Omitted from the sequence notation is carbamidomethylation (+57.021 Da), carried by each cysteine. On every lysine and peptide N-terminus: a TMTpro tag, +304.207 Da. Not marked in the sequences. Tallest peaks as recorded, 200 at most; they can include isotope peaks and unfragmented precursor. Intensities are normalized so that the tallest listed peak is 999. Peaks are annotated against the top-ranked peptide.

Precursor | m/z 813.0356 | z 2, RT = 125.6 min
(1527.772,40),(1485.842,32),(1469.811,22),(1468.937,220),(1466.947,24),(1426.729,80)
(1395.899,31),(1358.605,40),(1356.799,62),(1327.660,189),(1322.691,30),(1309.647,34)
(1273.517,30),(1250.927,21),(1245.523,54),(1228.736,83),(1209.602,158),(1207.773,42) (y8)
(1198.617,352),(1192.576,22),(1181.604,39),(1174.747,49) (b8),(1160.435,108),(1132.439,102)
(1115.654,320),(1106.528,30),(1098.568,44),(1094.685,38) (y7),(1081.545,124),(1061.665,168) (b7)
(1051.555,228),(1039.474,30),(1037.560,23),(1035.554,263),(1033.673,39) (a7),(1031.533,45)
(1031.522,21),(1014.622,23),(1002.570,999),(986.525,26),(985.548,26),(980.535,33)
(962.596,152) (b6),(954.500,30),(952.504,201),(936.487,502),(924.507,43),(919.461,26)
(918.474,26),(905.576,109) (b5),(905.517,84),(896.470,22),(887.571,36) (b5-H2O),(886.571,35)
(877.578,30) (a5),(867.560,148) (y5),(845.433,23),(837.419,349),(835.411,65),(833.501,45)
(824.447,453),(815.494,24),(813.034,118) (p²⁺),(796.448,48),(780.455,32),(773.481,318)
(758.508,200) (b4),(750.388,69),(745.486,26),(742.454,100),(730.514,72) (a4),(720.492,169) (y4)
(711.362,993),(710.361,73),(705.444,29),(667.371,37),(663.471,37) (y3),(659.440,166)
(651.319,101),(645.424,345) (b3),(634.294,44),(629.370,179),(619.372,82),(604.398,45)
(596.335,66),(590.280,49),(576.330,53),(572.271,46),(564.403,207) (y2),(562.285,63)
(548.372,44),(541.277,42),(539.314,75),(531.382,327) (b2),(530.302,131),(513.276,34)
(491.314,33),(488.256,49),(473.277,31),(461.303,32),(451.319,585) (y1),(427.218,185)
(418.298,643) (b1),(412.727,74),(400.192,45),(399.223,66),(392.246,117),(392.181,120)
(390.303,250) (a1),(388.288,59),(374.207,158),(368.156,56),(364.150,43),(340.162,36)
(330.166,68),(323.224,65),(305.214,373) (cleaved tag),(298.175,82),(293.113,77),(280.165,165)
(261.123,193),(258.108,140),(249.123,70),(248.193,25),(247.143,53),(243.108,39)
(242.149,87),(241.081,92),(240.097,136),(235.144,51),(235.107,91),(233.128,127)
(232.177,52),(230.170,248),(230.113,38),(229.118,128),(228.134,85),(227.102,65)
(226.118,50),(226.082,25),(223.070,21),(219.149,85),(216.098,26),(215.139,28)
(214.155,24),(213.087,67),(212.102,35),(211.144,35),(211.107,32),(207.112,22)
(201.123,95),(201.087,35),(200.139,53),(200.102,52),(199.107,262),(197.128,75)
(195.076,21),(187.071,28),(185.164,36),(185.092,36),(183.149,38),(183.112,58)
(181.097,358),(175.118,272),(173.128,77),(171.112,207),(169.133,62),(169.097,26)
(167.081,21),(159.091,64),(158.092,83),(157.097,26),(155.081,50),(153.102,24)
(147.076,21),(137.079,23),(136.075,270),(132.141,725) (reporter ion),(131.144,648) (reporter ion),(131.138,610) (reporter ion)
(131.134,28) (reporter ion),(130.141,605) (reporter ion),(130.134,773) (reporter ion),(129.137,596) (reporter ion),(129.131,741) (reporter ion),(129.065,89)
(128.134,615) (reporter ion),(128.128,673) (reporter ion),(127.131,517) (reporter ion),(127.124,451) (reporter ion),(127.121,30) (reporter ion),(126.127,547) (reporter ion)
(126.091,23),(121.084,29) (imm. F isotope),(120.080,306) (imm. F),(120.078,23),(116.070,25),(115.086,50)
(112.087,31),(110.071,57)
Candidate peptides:
1. ILNIFGVIK [high]
Molecular formula: C66[13C]14H135N13[15N]4O17 | Theoretical neutral mass: 1624.0573 Da | Mass error: -0.4 ppm | Share of listed intensity explained: 44% | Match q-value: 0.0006 | From protein: Transferrin receptor protein 1 (Tfrc, Q62351) | Position in protein: 388-396 | Residues whose order the peaks leave open: none
Likely interfering peptide: SFGDLQEQILPYLVGVAQR, charge 3, m/z 813.12; its peaks: y1 175.118, y5 530.302, b2 539.314, b3 596.335, y6 629.370, b4 711.362, y7 742.454, b5 824.447, y8 905.517, b6 952.504, y9 1002.570, b7 1081.545, y10 1115.654, b8 1209.602, y11 1228.736, b9 1322.691, y12 1356.799, y13 1485.842

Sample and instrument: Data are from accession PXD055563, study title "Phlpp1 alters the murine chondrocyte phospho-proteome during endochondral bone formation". Taxonomy: Mus musculus. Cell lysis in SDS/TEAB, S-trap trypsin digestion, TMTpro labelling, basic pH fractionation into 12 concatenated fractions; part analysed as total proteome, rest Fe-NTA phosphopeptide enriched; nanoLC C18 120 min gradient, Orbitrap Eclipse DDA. Protease used: trypsin.